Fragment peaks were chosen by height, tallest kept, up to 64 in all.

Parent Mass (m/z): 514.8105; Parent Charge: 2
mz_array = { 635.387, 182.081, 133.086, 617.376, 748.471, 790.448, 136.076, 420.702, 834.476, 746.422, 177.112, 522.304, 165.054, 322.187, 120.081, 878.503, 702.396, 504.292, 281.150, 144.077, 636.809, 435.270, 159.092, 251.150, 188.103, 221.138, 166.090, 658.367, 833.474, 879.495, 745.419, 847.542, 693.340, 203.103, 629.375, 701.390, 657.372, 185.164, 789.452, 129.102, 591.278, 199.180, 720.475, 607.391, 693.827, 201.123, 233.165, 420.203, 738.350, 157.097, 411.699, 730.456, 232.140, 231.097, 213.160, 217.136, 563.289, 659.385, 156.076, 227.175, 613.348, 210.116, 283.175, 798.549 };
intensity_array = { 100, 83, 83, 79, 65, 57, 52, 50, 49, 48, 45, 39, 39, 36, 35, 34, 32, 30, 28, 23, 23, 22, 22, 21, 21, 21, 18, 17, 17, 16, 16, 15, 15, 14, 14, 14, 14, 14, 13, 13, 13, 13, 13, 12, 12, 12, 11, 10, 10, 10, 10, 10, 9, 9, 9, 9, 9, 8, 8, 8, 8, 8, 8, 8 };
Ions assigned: 635.387 b6; 182.081 y1; 617.376 b6-H2O; 748.471 b7; 136.076 Y immonium; 522.304 b5; 322.187 b3; 504.292 b5-H2O; 281.150 y2; 435.270 b4; 251.150 b2; 847.542 b8; 720.475 a7; 607.391 a6; 730.456 b7-H2O
Match: LHAISILVY
How sure: firm
Formula: C50H81N11O12
Theoretical neutral mass: 1027.6066 Da
Explained intensity: 38%
From protein: E3 ubiquitin-protein ligase HUWE1 (HUWE1, Q7Z6Z7)
Protein's organism: Homo sapiens
Cleavage: one end was not made by the enzyme

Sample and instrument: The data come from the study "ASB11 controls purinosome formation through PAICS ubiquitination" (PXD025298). The sample analysed here came from Homo sapiens. SILAC-labelled (Arg10/Lys6 vs light) human kidney cells treated with 1 mM MG132 for 16 h; urea lysis, Lys-C/trypsin digestion, anti-K-ε-GG ubiquitin remnant enrichment, nanoLC-MS/MS on Orbitrap Elite. Digestion was done with trypsin. Peptide fragmentation: HCD.